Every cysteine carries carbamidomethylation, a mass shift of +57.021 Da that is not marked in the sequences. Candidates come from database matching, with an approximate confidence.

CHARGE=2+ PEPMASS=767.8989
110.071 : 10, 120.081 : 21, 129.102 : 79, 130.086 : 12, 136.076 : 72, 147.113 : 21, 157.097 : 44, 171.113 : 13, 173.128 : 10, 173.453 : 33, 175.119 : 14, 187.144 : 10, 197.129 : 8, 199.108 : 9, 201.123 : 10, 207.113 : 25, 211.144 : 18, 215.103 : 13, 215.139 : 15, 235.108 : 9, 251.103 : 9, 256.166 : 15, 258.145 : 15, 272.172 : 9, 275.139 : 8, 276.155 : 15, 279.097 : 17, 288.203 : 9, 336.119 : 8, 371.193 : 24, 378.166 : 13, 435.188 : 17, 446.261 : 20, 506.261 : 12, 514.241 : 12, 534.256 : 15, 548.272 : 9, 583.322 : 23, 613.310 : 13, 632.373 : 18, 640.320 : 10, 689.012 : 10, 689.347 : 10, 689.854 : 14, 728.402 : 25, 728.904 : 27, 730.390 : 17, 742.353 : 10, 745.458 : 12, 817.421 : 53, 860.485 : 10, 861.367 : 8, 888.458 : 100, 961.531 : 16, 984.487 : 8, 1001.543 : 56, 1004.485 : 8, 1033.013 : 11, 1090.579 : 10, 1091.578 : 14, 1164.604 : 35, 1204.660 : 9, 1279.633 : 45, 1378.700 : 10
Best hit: GVVDYLASFHAVEK, secure
Calculated mass: 1533.7827 Da; Bonds covered: 11 of 13; From protein: NADH-ubiquinone oxidoreductase chain G (SMUL_0201, A0AA86DX19); Location: 457-470; Organism: Sulfurospirillum multivorans; Observed mass: 1533.783 Da; Order not shown by the fragments: G1-V2, A11-V12
Fragment ions: imm(H) 110.071, imm(F) 120.081, a(2) 129.102, y(1)-NH3 130.086, imm(Y) 136.076, y(1) 147.113, b(2) 157.097, internal-AV 171.113, internal-SF-CO 207.113, internal-VD 215.103, internal-SF 235.108, internal-DY-CO 251.103, b(3) 256.166, y(2)-H2O 258.145, y(2) 276.155, internal-DY 279.097, b(4) 371.193, internal-VDY 378.166, y(4) 446.261, a(5) 506.261, b(5) 534.256, y(5) 583.322, y(11)(2+) 640.320, y(12)(2+) 689.854, y(6) 730.390, y(7) 817.421, y(8) 888.458, y(9) 1001.543, y(10) 1164.604, y(11) 1279.633, y(12) 1378.700

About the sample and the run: The study's record names Sulfurospirillum multivorans and Sulfurospirillum cavolei NBRC 109482. Conditions of this sample: material: cells; extract: crude extract, short SDS gel cleanup. The digesting enzyme was trypsin. The peptide ions were fragmented by HCD; the mass spectrometer was Orbitrap Fusion.